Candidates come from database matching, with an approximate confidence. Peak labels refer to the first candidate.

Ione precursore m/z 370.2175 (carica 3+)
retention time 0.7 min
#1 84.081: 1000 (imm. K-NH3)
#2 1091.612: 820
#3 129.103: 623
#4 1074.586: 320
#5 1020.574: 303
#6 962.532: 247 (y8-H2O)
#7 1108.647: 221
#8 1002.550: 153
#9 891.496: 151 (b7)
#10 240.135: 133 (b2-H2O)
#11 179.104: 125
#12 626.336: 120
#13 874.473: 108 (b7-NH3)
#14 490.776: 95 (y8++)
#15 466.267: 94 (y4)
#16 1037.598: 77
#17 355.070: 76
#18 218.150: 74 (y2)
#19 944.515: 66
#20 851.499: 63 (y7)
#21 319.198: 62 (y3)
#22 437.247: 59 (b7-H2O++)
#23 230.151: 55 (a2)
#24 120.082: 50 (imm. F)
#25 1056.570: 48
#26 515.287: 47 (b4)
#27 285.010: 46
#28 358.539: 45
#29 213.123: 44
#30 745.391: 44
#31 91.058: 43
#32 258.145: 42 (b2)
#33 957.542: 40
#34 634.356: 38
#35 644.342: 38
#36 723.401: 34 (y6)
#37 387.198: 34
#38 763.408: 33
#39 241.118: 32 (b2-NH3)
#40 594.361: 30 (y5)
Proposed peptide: KEKEKFTKA (very high, 99%)
Elemental formula: C50H85N13O15
Precursor mass error: +1.7 ppm
Explained intensity: 41%
From protein: Nesprin-1 (SYNE1, Q8NF91)
Location: 4947-4955
Organism: Homo sapiens
Neutral mass: 1107.631 Da
Order not fixed by the main ion series: K8-A9

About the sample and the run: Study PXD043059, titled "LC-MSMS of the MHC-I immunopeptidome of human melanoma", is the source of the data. Sample from Homo sapiens. Conditions of this sample: extract: MHC class I immunoprecipitated peptides. Protease digestion: not performed. Instrument: orbitrap.